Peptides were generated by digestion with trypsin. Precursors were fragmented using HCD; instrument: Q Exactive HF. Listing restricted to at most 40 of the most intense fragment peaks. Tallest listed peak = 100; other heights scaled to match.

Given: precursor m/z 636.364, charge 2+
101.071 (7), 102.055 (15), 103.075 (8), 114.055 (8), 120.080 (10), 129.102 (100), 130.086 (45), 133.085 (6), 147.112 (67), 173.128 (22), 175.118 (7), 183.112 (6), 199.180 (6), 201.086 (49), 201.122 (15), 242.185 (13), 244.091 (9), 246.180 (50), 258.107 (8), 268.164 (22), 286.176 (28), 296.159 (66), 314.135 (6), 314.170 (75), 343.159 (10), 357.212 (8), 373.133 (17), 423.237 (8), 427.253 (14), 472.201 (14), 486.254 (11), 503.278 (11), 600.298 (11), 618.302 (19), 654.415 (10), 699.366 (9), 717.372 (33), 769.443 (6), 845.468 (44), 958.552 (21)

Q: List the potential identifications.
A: [+42.0106]-ASLLKVDQEVK
Certainty: confident, 99%

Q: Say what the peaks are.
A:
ion	m/z
y1-H2O	129.10
b3	314.17
y1	147.11
b3-H2O	296.16
y2	246.18
b2	201.09
y1-NH3	130.09
y7	845.47
y6	717.37
a3	286.18
internal-SL-CO	173.13
y8	958.55
y5	618.30
internal-DQE	373.13
internal-SL	201.12
immonium E	102.06
internal-VDQE	472.20
b4	427.25
internal-LK	242.19
y4-NH3	486.25
y5-H2O	600.30
y4	503.28
internal-VDQ	343.16
b6	654.42
internal-DQ	244.09
y6-H2O	699.37
b1	114.06
internal-QE	258.11
y3-H2O	357.21
y7^2	423.24
immonium Q	101.07
internal-SL-H2O	183.11
b7	769.44

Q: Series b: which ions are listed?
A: b1, b2, b3, b4, b6 and b7.